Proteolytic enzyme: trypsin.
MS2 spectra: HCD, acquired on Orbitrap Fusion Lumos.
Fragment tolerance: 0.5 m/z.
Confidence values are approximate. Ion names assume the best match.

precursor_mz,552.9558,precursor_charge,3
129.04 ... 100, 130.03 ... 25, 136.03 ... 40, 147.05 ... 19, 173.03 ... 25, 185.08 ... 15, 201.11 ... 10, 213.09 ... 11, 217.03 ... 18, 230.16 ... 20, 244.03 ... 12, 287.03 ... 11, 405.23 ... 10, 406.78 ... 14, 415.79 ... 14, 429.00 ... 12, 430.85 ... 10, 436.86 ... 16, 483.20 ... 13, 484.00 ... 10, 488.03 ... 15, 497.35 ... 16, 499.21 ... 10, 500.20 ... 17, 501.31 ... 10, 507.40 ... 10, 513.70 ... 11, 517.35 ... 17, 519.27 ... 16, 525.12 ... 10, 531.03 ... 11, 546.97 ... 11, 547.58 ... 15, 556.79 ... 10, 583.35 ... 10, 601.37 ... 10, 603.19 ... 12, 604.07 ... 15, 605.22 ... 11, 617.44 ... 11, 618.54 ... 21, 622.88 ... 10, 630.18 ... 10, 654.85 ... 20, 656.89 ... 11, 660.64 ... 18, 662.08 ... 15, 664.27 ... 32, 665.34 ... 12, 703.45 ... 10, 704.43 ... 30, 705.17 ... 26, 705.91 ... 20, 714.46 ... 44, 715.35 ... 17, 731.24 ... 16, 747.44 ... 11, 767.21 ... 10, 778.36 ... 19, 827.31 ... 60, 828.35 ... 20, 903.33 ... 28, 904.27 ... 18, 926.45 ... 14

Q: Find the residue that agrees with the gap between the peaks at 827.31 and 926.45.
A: Gap 99.14: valine (V), residue mass 99.07.

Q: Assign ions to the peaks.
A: 129.04 -> y1-H2O, 827.31 -> y6, 714.46 -> y11²⁺, 136.03 -> immonium Y, 664.27 -> y5, 828.35 -> y6 iso1, 230.16 -> b2, 778.36 -> y12²⁺, 147.05 -> y1, 500.20 -> y4-NH3, 517.35 -> y4, 497.35 -> b8²⁺, 731.24 -> b6, 415.79 -> b7²⁺, 926.45 -> y7, 603.19 -> b5, 665.34 -> y5 iso1, 213.09 -> b2-NH3, 499.21 -> y4-H2O

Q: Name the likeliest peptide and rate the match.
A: TKEEDKVYFEQLK
P(correct): 0.99
Other candidates: nothing close